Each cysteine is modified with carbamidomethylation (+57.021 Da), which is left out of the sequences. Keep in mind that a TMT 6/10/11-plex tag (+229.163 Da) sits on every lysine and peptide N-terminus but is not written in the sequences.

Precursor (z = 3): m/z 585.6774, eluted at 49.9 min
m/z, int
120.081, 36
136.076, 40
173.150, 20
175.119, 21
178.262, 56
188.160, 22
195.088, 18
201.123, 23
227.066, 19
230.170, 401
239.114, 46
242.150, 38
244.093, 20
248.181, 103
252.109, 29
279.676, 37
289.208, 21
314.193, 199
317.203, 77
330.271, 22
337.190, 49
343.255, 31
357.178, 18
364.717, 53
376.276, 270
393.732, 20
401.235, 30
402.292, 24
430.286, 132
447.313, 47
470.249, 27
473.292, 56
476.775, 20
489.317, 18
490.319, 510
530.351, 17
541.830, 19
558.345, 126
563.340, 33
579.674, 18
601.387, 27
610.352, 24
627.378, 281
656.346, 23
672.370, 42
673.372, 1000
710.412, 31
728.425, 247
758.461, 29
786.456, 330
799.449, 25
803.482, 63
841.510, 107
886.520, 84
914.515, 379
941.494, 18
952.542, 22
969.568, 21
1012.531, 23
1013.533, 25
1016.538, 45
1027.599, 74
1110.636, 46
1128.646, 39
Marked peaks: 230.170 [cleaved tag]; 239.114 [int(TH)]; 242.150 [int(LQ)]; 244.093 [int(QD)]; 252.109 [int(HN)]; 289.208 [a1+]; 314.193 [y3++]; 317.203 [b1+]; 357.178 [int(LQD)]; 364.717 [y4++]; 376.276 [y1+]; 402.292 [a2+]; 430.286 [b2+]; 473.292 [y2-NH3+]; 476.775 [y6-NH3++]; 490.319 [y2+]; 530.351 [a3+]; 541.830 [y7++]; 558.345 [b3+]; 579.674 [precursor-H2O+++]; 610.352 [y3-NH3+]; 627.378 [y3+]; 656.346 [b4-NH3+]; 673.372 [b4+]; 710.412 [y4-H2O+]; 728.425 [y4+]; 758.461 [a5+]; 786.456 [b5+]; 841.510 [y5+]; 886.520 [a6+]; 914.515 [b6+]; 952.542 [y6-NH3+]; 969.568 [y6+]; 1027.599 [b7+]; 1110.636 [b8-H2O+]; 1128.646 [b8+]
Best hit: SLQDLQLTHNK - very high
PTMs: only the fixed ones; Molecular formula: C71[13C]8H133N19[15N]2O23; Precursor error: +0.7 ppm; Matched intensity: 84%; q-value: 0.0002; Measured neutral mass: 1754.010 Da

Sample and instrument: Sample organism: Cricetulus griseus. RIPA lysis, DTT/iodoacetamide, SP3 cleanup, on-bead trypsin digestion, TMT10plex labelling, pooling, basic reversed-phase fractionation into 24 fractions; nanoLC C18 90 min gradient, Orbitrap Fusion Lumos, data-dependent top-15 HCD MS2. Proteins were proteolysed with trypsin. Spectra were acquired by HCD fragmentation; the instrument was Orbitrap Fusion Lumos.